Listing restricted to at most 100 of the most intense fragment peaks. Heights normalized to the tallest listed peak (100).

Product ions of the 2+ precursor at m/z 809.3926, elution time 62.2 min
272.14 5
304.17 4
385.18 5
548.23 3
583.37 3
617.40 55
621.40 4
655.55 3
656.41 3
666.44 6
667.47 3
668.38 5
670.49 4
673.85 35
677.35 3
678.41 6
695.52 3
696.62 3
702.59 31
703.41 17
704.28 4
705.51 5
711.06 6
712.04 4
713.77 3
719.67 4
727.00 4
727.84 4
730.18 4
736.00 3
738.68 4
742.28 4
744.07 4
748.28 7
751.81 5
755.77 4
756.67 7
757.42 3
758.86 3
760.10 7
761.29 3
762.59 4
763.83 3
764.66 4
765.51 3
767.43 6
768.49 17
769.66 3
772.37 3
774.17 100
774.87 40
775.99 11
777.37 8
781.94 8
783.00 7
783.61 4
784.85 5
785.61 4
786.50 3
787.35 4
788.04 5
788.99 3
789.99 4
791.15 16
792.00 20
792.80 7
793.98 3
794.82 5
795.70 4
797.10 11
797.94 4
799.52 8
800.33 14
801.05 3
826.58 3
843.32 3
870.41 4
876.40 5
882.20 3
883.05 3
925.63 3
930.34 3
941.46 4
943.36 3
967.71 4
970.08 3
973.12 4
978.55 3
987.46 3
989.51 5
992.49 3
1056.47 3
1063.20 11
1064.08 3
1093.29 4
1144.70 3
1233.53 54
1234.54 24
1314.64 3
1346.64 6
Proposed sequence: SAILPM(ox)LQAEEDER
How sure: near certain, 99%
Not ruled out: none close
Chemical formula: C67H112N18O26S
Calculated monoisotopic mass: 1616.7716 Da
Bonds covered: 8 of 13
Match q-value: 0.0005
Precursor neutral mass: 1616.771 Da
Residues whose order the peaks leave open: S1-I3, P5-M6, E11-D12, E13-R14
Explained peaks: b(3)+ (272.14), y(2)+ (304.17), b(4)+ (385.18), y(4)+ (548.23), y(10)++ (617.40), y(11)++ (673.85), y(5)+ (677.35), b(7)+ (742.28), y(6)+ (748.28), parent-H2O++ (800.33), b(8)+ (870.41), y(7)+ (876.40), b(9)+ (941.46), y(8)+ (989.51), y(10)+ (1233.53), y(10)+ iso1 (1234.54), b(12)+ (1314.64), y(11)+ (1346.64)

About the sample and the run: The digestion used trypsin. Fragmentation technique: CID. Fragment masses are of low resolution, good to about 0.5 m/z.